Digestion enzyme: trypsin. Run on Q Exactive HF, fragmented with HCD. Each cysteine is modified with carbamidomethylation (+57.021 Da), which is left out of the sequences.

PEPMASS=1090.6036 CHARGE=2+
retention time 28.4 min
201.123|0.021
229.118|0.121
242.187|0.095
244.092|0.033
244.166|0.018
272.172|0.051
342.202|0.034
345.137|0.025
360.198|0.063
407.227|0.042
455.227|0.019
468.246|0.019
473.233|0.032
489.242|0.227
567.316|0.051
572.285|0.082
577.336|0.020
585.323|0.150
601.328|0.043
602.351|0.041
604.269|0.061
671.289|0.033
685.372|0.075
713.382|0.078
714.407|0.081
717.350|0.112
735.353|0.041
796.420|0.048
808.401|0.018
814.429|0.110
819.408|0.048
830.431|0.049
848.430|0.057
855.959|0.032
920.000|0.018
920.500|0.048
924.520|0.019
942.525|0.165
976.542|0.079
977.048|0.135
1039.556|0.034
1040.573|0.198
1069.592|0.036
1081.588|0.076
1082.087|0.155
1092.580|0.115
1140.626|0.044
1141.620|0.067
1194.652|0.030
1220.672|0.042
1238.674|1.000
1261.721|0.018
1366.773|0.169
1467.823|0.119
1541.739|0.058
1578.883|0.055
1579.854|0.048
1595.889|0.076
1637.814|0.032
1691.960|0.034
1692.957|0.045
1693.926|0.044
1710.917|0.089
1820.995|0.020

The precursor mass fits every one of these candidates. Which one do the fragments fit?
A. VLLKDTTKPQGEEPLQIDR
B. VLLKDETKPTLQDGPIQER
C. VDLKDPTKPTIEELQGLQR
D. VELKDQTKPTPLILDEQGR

The answer is D, VELKDQTKPTPLILDEQGR. Matched b and y ions by option: 0 for A, 1 for B, 1 for C and 24 for D.

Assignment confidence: 0.99
Peak annotations: a_2+ (201.123), b_2+ (229.118), int. LK (242.187), int. DQ (244.092), b_3+ (342.202), y_3+ (360.198), int. KDQT (473.233), y_4+ (489.242), b_5-H2O+ (567.316), b_5+ (585.323), y_5+ (604.269), b_6+ (713.382), y_6+ (717.350), b_7-H2O+ (796.420), b_7+ (814.429), y_7+ (830.431), y_15++ (855.959), y_16++ (920.000), b_8-H2O+ (924.520), b_8+ (942.525), y_17++ (976.542), y_17++ M+1 (977.048), y_9+ (1040.573), p-H2O++ (1081.588), p-NH3++ (1082.087), b_10+ (1140.626), y_10+ (1141.620), y_11+ (1238.674), y_12+ (1366.773), y_13+ (1467.823), y_14+ (1595.889), b_15+ (1691.960), b_15+ M+1 (1692.957), y_15+ (1710.917), b_16+ (1820.995)